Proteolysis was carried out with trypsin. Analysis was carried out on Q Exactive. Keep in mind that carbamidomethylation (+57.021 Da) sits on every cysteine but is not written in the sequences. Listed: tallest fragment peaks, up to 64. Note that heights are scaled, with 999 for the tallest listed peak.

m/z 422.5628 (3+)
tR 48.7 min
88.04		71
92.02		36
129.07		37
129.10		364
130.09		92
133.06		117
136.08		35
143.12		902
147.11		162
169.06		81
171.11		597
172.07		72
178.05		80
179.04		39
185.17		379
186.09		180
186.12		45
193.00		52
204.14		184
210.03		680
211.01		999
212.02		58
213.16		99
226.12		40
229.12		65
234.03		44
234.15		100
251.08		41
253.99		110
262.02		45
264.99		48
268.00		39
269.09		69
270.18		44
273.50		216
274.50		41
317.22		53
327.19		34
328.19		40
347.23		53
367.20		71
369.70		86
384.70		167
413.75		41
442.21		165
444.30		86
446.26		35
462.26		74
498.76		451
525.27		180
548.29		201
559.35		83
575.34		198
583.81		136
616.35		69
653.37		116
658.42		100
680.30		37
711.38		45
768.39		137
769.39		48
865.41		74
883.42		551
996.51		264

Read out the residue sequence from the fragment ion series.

The precursor appears at m/z 422.5628 with charge 3+; its neutral mass is 1264.667 Da.

y-ion ladder, read starting at the C-terminus, from H2O plus a proton (19.018):
y1 147.11: +128.09 = K
y2 204.14: +57.03 = G
y3 367.20: +163.06 = Y
y5 525.27: +158.07 = a gap, perhaps A + S, or G + T
y6 653.37: +128.10 = K
y7 768.39: +115.02 = D
y8 883.42: +115.03 = D
y9 996.51: +113.09 = L/I
Last y ion to whole peptide (MH+): 269.16 = residues left unassigned

From the N-terminus, the b series, with one proton (1.007) as its origin:
b2 171.11: +170.10 = a gap, perhaps A + V, or G + L/I
b3 270.18: +99.07 = V

So far the sequence reads (170.10 Da)VLDDK(158.07 Da)YGK, with masses in place of the unread parts. L = Leu or Ile.

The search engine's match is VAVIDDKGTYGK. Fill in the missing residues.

170.10: VA, 170.106 by calculation
158.07: GT, 158.069 by calculation
The peptide's calculated mass is 1264.666 Da.

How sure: 0.99
Peak annotations: a2 at 143.12 | b2 at 171.11 | y8 at 883.42 | y9²⁺ at 498.76 | VI-CO internal at 185.17 | y1-H2O at 129.10 | y9 at 996.51 | y10²⁺ at 548.29 | y2 at 204.14 | y5 at 525.27 | y7²⁺ at 384.70 | y8²⁺ at 442.21 | y1 at 147.11 | y7 at 768.39 | y11²⁺ at 583.81 | y6 at 653.37 | VI internal at 213.16 | y1-NH3 at 130.09 | y8-H2O at 865.41 | Imm-D at 88.04 | y3 at 367.20 | ID internal at 229.12 | y2-H2O at 186.12 | b3 at 270.18 | VID internal at 328.19 | Imm-Y at 136.08 | y6²⁺ at 327.19